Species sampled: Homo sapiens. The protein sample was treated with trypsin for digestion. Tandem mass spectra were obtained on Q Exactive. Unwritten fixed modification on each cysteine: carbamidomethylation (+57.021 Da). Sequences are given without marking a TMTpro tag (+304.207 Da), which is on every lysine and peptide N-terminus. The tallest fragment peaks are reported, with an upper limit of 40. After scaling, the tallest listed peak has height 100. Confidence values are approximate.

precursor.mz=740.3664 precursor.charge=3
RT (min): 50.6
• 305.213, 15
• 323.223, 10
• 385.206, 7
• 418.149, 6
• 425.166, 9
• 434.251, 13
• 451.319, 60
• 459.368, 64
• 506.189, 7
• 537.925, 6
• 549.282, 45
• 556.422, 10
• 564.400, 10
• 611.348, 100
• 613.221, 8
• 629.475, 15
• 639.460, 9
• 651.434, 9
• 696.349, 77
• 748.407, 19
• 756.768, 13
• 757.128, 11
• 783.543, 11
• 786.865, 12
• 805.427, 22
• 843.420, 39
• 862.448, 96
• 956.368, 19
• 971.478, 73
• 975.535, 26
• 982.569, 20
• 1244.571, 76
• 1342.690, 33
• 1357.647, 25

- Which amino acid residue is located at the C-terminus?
  Lysine (K)

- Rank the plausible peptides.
  EDFFQSGEIGGHCK, fairly confident, 90%

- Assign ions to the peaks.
  611.35 → y2+
862.45 → y5+
696.35 → b3+
1244.57 → b8+
971.48 → b5+
451.32 → y1+
549.28 → b2+
843.42 → b4+
975.54 → y6+
1357.65 → b9+
805.43 → y4+
748.41 → y3+
305.21 → cleaved tag
434.25 → b1+

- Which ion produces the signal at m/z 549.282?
  At m/z 549.282 the ion is b2+, which denotes the first 2 residues (ED), charge 1+.